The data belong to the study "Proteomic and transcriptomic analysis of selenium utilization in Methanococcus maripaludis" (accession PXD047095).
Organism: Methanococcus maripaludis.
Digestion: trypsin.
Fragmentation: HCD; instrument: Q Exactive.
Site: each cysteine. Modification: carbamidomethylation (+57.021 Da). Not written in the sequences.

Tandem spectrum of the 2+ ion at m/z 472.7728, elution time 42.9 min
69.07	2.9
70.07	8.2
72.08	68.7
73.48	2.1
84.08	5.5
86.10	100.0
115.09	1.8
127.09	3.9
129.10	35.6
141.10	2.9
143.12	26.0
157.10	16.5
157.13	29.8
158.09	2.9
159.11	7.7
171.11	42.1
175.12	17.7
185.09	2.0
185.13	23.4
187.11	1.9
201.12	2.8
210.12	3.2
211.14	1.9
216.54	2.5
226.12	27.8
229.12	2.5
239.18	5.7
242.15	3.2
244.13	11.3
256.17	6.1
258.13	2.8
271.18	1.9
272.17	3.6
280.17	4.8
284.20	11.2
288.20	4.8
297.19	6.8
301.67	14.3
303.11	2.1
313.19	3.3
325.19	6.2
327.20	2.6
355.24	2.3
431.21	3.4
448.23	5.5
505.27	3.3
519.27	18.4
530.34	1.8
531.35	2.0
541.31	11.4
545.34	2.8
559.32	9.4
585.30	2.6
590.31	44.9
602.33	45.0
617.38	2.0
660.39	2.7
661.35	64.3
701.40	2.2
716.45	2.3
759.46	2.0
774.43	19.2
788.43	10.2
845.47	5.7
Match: VAIAAACLR [99%]
Mods: only the fixed ones; Elemental formula: C40H73N13O11S; Calculated monoisotopic mass: 943.5273 Da; Precursor mass error: +3.9 ppm; Cleavages seen: 8 of 8; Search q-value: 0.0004; Measured neutral mass: 943.531 Da
What each peak is: imm(L/I) 86.10 | imm(V) 72.08 | y6 661.35 | y5 590.31 | b2 171.11 | internal AI-CO 157.13 | a2 143.12 | internal AI 185.13 | y7 774.43 | y4 519.27 | y1 175.12 | b3 284.20 | internal AIA 256.17 | y8 845.47 | y3 448.23 | y2 288.20 | y3-NH3 431.21 | y1-NH3 158.09 | internal AIAA 327.20 | b4 355.24 | internal AAC 303.11 | y2-NH3 271.18